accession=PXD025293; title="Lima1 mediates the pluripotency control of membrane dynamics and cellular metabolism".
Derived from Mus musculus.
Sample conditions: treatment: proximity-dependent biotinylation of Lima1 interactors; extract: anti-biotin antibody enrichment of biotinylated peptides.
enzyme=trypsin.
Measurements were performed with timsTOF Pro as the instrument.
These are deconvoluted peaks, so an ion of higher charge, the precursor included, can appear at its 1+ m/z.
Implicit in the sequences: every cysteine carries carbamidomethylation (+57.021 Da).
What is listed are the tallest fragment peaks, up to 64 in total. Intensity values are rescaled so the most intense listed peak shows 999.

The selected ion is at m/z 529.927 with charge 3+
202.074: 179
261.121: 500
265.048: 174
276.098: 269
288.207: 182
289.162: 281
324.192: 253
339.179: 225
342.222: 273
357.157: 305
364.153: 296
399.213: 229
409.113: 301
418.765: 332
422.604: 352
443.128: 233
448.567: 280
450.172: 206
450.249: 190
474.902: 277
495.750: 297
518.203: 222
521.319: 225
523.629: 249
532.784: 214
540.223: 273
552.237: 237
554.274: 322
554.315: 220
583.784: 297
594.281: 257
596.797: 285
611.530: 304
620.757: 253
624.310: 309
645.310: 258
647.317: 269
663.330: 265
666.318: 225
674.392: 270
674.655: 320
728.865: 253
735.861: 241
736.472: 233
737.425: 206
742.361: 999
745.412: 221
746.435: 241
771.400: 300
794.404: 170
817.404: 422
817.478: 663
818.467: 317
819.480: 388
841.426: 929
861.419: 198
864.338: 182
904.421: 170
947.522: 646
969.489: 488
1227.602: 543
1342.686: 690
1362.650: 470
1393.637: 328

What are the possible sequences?
  MNPYIQVTSHQNR	99%

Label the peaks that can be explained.
y6 742.361 | y7 841.426 | y11 1342.686 | y8 969.489 | y4 554.274 | y2 289.162 | y11-NH3++ 663.330 | y12++ 728.865 | y3-H2O 399.213 | y9-H2O++ 532.784